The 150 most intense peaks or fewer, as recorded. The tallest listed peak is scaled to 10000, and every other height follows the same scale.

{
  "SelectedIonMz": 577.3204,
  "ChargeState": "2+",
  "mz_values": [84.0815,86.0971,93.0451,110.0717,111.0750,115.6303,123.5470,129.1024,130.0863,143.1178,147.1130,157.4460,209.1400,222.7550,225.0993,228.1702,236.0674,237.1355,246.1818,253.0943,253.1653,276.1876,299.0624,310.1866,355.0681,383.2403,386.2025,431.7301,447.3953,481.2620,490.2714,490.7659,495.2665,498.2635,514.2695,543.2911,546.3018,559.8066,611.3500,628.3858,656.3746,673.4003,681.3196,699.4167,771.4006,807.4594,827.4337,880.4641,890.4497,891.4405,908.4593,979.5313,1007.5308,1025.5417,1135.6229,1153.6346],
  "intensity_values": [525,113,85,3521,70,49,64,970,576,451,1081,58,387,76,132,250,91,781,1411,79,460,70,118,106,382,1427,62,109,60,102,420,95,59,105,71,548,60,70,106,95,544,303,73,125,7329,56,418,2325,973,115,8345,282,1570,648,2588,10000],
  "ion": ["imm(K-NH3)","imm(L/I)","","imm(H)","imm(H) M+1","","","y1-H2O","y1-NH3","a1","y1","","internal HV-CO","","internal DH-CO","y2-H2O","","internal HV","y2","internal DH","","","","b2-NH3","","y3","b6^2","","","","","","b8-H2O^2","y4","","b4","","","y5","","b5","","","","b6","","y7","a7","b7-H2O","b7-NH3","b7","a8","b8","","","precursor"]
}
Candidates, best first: {"[Carbamidomethyl]-LRSEIDHVK": "fair"}
Neutral mass: 1152.626 Da

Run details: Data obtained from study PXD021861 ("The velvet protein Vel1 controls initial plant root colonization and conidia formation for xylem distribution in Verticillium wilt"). Sample: Verticillium dahliae JR2. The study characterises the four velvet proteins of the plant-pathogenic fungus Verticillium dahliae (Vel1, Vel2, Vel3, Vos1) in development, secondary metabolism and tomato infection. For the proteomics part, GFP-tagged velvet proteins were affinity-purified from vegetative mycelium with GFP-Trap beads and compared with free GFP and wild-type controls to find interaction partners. Sample conditions: strain: JR2; material: mycelium; medium: potato dextrose medium; time: 72 h growth; extract: GFP-Trap affinity pull-down. The protease here was trypsin. The mass spectrometer used for acquisition was Q Exactive HF. Fragments with a clear isotope pattern were recalculated as singly charged ions.